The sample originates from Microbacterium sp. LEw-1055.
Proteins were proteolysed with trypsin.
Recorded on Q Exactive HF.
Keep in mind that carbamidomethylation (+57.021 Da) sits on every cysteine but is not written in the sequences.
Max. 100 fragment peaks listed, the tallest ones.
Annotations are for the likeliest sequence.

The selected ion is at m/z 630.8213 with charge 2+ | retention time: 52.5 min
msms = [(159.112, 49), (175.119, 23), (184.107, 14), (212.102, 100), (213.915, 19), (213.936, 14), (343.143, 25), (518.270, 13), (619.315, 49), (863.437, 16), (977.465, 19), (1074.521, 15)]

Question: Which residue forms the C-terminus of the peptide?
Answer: Arginine [R].

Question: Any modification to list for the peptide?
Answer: None.

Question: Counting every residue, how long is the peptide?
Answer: Peptide length = 12 residues.

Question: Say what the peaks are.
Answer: y1 (175.119) | y5 (518.270) | y6 (619.315) | y8 (863.437) | y9 (977.465) | y10 (1074.521) | a2 (159.112) | int(PN-CO) (184.107) | int(PN) (212.102) | int(PNM) (343.143)

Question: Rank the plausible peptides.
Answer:
1) SVPNMLTAGSQR 99%

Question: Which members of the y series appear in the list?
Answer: y1, y5, y6, y8, y9 and y10.